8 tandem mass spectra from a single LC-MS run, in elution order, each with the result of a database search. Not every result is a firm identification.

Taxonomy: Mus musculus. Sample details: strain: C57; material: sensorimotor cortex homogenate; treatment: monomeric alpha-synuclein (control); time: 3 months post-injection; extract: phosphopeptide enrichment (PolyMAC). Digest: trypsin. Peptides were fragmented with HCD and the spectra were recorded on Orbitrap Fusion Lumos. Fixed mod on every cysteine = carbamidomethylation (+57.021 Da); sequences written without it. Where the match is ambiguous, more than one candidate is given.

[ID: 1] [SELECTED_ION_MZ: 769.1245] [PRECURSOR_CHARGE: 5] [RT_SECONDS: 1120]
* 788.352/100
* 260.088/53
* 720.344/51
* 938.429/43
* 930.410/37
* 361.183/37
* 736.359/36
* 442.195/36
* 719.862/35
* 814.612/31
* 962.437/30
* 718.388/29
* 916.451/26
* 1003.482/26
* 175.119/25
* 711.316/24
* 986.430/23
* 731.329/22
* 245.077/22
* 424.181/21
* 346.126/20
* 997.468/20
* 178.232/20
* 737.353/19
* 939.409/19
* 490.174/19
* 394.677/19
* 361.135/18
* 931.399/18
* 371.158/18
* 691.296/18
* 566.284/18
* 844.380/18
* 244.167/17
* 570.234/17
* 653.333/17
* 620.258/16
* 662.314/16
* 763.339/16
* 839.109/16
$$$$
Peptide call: SGDETPGSEAPGDKAVEEQGDDQDS(ph)EKSKPAGSDGER
Certainty: 0.55
Runners-up: SGDETPGS(ph)EAPGDKAVEEQGDDQDSEKSKPAGSDGER [0.25]; SGDET(ph)PGSEAPGDKAVEEQGDDQDSEKSKPAGSDGER [0.05]; another sequence or form [0.15]
Too few site-determining ions to place the modification firmly.
Fragment assignments (top candidate):
- 175.119: y1
- 260.088: b3
- 346.126: int(DET)
- 361.183: y3
- 371.158: int(PGSE)
- 394.677: y8 2+
- 442.195: int(PGSEA)
- 490.174: b5
- 566.284: y11 2+
- 620.258: y6
- 691.296: y7
- 788.352: y8
- 844.380: y16-H3PO4 2+
- 916.451: y9
- 930.410: y18-H3PO4 2+
- 1003.482: y10

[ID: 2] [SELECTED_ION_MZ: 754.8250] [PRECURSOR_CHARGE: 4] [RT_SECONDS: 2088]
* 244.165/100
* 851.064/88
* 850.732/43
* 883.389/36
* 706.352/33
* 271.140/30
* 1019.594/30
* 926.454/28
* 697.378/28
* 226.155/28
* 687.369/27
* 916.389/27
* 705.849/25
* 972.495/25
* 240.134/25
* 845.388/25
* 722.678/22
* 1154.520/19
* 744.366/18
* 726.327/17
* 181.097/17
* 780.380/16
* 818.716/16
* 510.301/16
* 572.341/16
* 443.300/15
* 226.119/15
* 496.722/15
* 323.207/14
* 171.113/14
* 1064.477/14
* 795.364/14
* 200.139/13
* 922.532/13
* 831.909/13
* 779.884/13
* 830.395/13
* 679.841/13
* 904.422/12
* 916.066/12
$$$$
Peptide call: AAQPPTETAES(ph)S(ph)QAEEEKDAVDEAKPK
Certainty: 0.20
Runners-up: AAQPPTET(ph)AES(ph)SQAEEEKDAVDEAKPK [0.20]; AAQPPT(ph)ETAES(ph)SQAEEEKDAVDEAKPK [0.20]; AAQPPTET(ph)AESS(ph)QAEEEKDAVDEAKPK [0.10]; another sequence or form [0.30]
Too few site-determining ions to place the modification firmly.
Fragment assignments (top candidate):
- 226.155: y2-H2O
- 244.165: y2
- 271.140: b3
- 443.300: y4
- 572.341: y5
- 679.841: y12 2+
- 687.369: y6
- 744.366: y13 2+
- 779.884: y14 2+
- 780.380: y14 2+ M+1
- 972.495: y9

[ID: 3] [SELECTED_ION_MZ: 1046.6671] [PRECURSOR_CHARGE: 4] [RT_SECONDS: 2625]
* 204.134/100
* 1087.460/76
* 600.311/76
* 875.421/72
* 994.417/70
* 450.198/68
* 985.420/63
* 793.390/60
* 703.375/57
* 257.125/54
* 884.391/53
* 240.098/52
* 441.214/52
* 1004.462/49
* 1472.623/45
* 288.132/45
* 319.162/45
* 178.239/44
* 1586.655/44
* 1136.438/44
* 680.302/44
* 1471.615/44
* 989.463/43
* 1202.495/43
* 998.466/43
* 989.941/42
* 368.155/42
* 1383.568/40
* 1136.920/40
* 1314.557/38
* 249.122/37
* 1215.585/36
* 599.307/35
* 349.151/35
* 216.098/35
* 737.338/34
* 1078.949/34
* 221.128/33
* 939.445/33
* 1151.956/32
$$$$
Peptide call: no confident match

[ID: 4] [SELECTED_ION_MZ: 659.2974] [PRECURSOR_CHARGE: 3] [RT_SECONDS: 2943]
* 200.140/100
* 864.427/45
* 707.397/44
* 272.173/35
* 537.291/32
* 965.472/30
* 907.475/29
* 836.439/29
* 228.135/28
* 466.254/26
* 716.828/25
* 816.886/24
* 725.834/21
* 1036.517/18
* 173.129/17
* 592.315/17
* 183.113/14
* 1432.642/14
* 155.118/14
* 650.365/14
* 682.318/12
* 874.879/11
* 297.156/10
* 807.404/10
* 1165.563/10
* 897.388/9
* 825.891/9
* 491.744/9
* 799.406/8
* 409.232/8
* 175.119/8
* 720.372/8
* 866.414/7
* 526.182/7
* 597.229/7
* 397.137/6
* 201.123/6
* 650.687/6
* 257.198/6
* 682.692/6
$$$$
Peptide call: NISLSS(ph)EEEAEGLAGHPR
Certainty: 0.90
Runners-up: NISLS(ph)SEEEAEGLAGHPR [0.05]
Too few site-determining ions to place the modification firmly.
Molecular formula: C78H127N24O34P | Theoretical neutral mass: 1974.8684 Da | Mass error: +1.0 ppm
Fragment assignments (top candidate):
- 173.129: int(IS-CO)
- 175.119: y1
- 183.113: int(IS-H2O)
- 200.140: a2
- 201.123: int(IS)
- 228.135: b2
- 272.173: y2
- 297.156: b3-H2O
- 409.232: y3
- 466.254: y4
- 537.291: y5
- 682.318: y13-H3PO4 2+
- 707.397: y7
- 725.834: y14-H3PO4 2+
- 825.891: y16-H3PO4 2+
- 836.439: y8
- 874.879: y16 2+
- 907.475: y9
- 1036.517: y10
- 1165.563: y11

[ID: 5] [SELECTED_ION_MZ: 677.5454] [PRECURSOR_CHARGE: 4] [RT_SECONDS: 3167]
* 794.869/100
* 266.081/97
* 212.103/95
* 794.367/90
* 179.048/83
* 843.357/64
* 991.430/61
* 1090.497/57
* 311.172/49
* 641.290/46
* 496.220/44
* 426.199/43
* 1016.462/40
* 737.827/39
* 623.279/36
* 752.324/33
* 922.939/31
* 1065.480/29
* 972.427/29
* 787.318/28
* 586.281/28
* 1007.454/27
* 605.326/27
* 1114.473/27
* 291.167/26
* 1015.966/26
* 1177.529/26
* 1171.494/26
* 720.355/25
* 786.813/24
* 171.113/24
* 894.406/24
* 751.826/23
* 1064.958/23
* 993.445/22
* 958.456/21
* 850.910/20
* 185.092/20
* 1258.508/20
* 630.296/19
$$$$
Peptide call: AVPNVDAGSIIS(ph)DTERS(ph)DDGKESGK
Certainty: 0.45
Runners-up: AVPNVDAGSIIS(ph)DT(ph)ERSDDGKESGK [0.30]; AVPNVDAGSIISDT(ph)ERS(ph)DDGKESGK [0.10]
Too few site-determining ions to place the modification firmly.
Fragment assignments (top candidate):
- 171.113: b2
- 291.167: y3
- 311.172: int(VPN)
- 426.199: int(PNVD)
- 605.326: y6
- 720.355: y7
- 786.813: y14-H3PO4 2+
- 787.318: y14-H3PO4 2+ M+1
- 794.367: b9-NH3
- 843.357: y15-H3PO4 2+
- 1007.454: y19-H3PO4 2+
- 1064.958: y20-H3PO4 2+
- 1114.473: y21-H3PO4 2+
- 1171.494: y22-H3PO4 2+

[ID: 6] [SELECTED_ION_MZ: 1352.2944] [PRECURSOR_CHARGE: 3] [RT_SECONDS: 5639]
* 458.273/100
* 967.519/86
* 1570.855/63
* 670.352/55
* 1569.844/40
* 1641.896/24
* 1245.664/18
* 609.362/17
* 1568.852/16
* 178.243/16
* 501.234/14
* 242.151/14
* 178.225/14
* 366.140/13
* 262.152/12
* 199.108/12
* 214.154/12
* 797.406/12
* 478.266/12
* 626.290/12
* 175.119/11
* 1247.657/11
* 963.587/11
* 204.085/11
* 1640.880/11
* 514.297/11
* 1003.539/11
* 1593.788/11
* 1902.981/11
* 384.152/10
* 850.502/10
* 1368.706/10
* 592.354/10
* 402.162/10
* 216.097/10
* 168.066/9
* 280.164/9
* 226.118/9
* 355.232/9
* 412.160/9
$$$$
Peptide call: QILPTPSLIPTIEEEDSDEDCPQGS(ph)QQPSLPDPVSR
Certainty: 0.75
Runners-up: QILPTPSLIPT(ph)IEEEDSDEDCPQGSQQPSLPDPVSR [0.05]; QILPTPSLIPTIEEEDS(ph)DEDCPQGSQQPSLPDPVSR [0.05]
Too few site-determining ions to place the modification firmly.
Fragment assignments (top candidate):
- 175.119: y1
- 199.108: int(PT)
- 214.154: a2
- 226.118: int(PQ)
- 242.151: b2
- 262.152: y2
- 355.232: b3
- 458.273: y4
- 609.362: int(PTPSLI)
- 670.352: y6
- 850.502: b8
- 963.587: b9
- 967.519: y9

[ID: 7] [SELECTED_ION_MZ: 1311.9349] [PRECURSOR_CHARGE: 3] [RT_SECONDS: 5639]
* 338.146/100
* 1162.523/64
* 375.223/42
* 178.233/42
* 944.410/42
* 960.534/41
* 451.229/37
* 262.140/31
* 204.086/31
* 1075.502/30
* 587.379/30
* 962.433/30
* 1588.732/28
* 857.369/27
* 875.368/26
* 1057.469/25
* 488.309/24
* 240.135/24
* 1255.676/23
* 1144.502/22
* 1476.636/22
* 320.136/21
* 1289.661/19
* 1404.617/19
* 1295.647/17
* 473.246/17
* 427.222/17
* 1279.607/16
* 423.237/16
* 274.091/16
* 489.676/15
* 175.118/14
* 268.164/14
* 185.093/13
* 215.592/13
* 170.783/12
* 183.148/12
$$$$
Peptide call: AEHICTYSLSPSELPVASVEKDS(ph)PES(ph)PFEVIIDK
Certainty: 0.70
Runners-up: AEHICTYSLSPSELPVAS(ph)VEKDSPES(ph)PFEVIIDK [0.15]; another sequence or form [0.15]
Too few site-determining ions to place the modification firmly.
Fragment assignments (top candidate):
- 185.093: int(SP)
- 262.140: y2
- 268.164: int(PVA)
- 320.136: b3-H2O
- 338.146: b3
- 375.223: y3
- 423.237: y7-H2O 2+
- 427.222: int(PSEL)
- 451.229: b4
- 488.309: y4
- 587.379: y5
- 857.369: b7-H2O
- 875.368: b7
- 944.410: b8-H2O
- 960.534: y8
- 1057.469: b9-H2O
- 1075.502: b9
- 1144.502: b10-H2O
- 1162.523: b10
- 1255.676: y11-H3PO4
- 1588.732: b14

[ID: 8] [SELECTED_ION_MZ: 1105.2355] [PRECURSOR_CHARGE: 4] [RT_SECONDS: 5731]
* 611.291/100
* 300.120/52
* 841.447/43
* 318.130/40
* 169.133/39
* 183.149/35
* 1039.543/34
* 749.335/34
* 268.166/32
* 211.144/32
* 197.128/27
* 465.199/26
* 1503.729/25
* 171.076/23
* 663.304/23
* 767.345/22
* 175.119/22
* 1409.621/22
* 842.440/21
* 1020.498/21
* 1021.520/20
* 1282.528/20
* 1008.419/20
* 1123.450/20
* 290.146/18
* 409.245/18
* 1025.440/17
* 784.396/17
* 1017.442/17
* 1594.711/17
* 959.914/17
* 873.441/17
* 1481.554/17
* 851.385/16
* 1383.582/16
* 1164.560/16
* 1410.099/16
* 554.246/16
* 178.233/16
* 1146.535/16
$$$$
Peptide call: TSEFPTPLFSGPLEPVACGSVISEGS(ph)PLTEQEESS(ph)PSHDR
Certainty: 0.40
Runners-up: TSEFPTPLFSGPLEPVACGS(ph)VISEGSPLTEQEESS(ph)PSHDR [0.20]; TSEFPTPLFSGPLEPVACGSVIS(ph)EGSPLTEQEESS(ph)PSHDR [0.15]; TSEFPTPLFSGPLEPVACGSVISEGS(ph)PLTEQEES(ph)SPSHDR [0.05]; another sequence or form [0.20]
Too few site-determining ions to place the modification firmly.
Fragment assignments (top candidate):
- 169.133: int(PV-CO)
- 171.076: b2-H2O
- 175.119: y1
- 183.149: int(PL-CO)
- 197.128: int(PV)
- 211.144: int(PL)
- 268.166: int(GPL)
- 290.146: y2
- 300.120: b3-H2O
- 318.130: b3
- 409.245: int(PTPL)
- 465.199: b4
- 611.291: y5
- 663.304: b6
- 767.345: y7-H3PO4
- 873.441: b8
- 1020.498: b9
- 1164.560: b11
- 1282.528: y11-H3PO4
- 1383.582: y12-H3PO4
- 1481.554: y12
- 1503.729: b14